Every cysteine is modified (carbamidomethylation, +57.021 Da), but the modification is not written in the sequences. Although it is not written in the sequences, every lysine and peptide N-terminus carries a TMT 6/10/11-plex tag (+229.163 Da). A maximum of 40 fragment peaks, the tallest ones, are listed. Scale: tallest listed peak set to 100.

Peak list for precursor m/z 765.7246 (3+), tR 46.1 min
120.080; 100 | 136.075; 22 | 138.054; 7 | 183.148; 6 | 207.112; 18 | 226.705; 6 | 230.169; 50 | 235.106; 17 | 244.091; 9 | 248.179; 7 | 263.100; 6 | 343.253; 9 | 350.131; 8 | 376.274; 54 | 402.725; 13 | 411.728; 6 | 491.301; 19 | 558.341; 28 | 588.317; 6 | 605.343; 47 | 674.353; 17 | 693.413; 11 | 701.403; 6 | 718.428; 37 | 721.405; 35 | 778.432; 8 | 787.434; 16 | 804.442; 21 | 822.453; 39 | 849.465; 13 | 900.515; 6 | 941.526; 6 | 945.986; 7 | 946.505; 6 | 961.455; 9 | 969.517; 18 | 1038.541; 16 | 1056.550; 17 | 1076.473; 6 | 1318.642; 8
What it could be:
- LTNYTFSFDQMLNDK (prob. 99%)
Molecular formula: C98[13C]8H161N21[15N]2O31S
Monoisotopic mass: 2294.1659 Da
Error: -6.0 ppm
Backbone bonds with an ion: 12 of 14
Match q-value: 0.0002
Marked peaks: 376.274: y1 | 491.301: y2 | 605.343: y3 | 718.428: y4 | 849.465: y5 | 343.253: b1 | 558.341: b3 | 721.405: b4 | 822.453: b5 | 969.517: b6 | 1056.550: b7 | 1318.642: b9 | 588.317: y3-NH3 | 701.403: y4-NH3 | 804.442: b5-H2O | 1038.541: b7-H2O | 693.413: a4 | 941.526: a6 | 207.112: internal FS-CO | 235.106: internal FS | 244.091: internal DQ | 263.100: internal FD | 350.131: internal SFD | 120.080: Imm-F | 136.075: Imm-Y | 230.169: cleaved tag

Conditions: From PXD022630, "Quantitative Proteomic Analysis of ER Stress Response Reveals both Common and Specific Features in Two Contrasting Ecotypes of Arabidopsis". The sample was obtained from Arabidopsis thaliana. Conditions of this sample: material: whole seedlings. The protein sample was treated with trypsin for digestion. Mass spectrometer Q Exactive, fragmentation HCD.